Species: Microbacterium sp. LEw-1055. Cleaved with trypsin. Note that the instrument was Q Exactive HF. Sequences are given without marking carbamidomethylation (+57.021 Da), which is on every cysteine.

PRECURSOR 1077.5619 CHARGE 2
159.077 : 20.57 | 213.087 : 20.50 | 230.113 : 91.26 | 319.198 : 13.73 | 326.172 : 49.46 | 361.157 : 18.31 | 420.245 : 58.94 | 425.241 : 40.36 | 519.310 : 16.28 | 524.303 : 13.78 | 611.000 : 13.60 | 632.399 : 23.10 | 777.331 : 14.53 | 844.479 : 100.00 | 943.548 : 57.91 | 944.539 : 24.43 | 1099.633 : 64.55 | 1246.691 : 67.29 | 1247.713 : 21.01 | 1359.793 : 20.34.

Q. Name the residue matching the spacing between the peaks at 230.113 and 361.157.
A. Spacing 131.044 -> methionine (M), residue mass 131.040.

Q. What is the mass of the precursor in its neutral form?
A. 2153.109 Da; that is (m/z − 1.00728) times 2.

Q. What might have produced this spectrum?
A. TGAMFASELFGVVPDLVTTAK [firm]

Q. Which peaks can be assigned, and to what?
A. b(2) (159.077); int(PD) (213.087); b(3) (230.113); y(3) (319.198); int(PDL) (326.172); b(4) (361.157); y(4) (420.245); int(VPDL) (425.241); y(5) (519.310); y(6) (632.399); b(8)-H2O (777.331); y(8) (844.479); y(9) (943.548); y(11) (1099.633); y(12) (1246.691); y(13) (1359.793)

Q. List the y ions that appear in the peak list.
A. y3, y4, y5, y6, y8, y9, y11, y12 and y13.

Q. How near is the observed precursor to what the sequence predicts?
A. The theoretical m/z is 1077.5612, which gives an error of +0.7 ppm.

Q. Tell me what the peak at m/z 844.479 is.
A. m/z 844.479 = y(8); the last 8 residues (PDLVTTAK), charge 1+.

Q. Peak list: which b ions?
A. b2, b3 and b4.